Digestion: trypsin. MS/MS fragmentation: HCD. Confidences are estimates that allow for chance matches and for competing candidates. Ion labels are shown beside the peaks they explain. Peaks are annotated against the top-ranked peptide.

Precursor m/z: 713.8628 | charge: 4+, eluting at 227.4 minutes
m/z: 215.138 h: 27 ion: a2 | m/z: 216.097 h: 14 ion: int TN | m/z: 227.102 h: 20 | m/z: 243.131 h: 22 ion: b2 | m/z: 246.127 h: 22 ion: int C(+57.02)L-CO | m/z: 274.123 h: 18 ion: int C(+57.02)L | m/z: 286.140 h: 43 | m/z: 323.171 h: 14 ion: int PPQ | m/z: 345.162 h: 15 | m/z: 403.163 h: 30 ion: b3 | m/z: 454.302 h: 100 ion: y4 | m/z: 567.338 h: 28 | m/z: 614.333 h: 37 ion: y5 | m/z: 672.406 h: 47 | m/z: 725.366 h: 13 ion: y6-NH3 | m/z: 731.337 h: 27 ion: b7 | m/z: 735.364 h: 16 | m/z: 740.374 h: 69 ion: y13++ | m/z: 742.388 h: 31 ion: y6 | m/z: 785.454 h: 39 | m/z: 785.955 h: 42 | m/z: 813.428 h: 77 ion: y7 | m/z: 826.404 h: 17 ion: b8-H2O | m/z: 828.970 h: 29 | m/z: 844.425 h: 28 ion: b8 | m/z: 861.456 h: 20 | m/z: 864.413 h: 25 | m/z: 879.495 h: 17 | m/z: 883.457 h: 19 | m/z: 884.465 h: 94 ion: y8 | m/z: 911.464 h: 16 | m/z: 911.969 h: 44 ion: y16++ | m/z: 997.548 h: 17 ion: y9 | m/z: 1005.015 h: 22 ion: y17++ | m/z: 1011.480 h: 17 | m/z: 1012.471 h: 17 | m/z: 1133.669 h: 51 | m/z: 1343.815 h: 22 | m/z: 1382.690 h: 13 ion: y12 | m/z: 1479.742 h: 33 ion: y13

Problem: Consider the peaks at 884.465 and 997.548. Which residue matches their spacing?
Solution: It works out to 113.083, which fits leucine or isoleucine (L/I) (residue mass 113.084).

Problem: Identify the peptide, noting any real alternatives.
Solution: LEC(+57.02)LASGIWTNKPPQC(+57.02)LAAQC(+57.02)PPLK
P(correct): 99%
Alternative assignments: -